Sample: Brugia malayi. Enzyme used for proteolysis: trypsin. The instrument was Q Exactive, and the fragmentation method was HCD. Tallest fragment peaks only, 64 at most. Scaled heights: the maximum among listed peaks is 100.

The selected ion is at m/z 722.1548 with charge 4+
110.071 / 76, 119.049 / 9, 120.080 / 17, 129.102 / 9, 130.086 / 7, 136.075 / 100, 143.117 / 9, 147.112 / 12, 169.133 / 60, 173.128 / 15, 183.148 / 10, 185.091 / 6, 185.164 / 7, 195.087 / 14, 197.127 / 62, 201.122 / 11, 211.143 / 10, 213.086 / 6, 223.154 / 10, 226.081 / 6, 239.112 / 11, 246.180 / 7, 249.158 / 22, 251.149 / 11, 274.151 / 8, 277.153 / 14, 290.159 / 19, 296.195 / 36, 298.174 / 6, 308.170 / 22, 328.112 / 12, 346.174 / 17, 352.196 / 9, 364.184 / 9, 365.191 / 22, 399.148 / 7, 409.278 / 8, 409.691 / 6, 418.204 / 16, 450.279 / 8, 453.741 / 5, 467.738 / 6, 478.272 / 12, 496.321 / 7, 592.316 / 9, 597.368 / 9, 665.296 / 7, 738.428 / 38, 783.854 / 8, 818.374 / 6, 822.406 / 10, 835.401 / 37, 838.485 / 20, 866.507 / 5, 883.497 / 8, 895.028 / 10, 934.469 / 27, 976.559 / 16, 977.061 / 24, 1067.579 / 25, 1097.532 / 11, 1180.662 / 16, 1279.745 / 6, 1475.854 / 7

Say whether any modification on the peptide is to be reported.
No.

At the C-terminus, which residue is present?
K (lysine).

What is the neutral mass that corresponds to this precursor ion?
2884.590 Da, found by subtracting 1.00728 from the m/z and multiplying the difference by 4.

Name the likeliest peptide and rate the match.
GLHGINQDVYLSLPVVLGENGITHIVK, very high, 99%

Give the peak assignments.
[(110.071, "immonium H"), (129.102, "y1-18"), (130.086, "y1-17"), (136.075, "immonium Y"), (143.117, "a2"), (147.112, "y1"), (169.133, "int. PV-28"), (173.128, "int. LS-28"), (183.148, "int. LP-28"), (195.087, "int. HG"), (197.127, "int. PV"), (201.122, "int. LS"), (211.143, "int. LP"), (223.154, "int. LH-28"), (239.112, "int. TH"), (246.180, "y2"), (249.158, "int. YL-28"), (251.149, "int. LH"), (277.153, "int. YL"), (290.159, "b3-18"), (296.195, "int. PVV"), (298.174, "int. SLP"), (308.170, "b3"), (346.174, "int. YLS-18"), (352.196, "int. ITH"), (364.184, "int. YLS"), (365.191, "b4"), (409.278, "int. LPVV"), (409.691, "b8-17^2"), (418.204, "b8^2"), (450.279, "a5"), (467.738, "b9^2"), (478.272, "b5"), (496.321, "y4"), (592.316, "b6"), (597.368, "y5"), (738.428, "y14^2"), (818.374, "b8-17"), (835.401, "b8"), (838.485, "y16^2"), (895.028, "y17^2"), (934.469, "b9"), (976.559, "y18^2"), (977.061, "y18^2 iso1"), (1067.579, "y10"), (1097.532, "b10"), (1180.662, "y11"), (1475.854, "y14")]

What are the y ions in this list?
y1, y2, y4, y5, y10, y11, y14, y16, y17 and y18.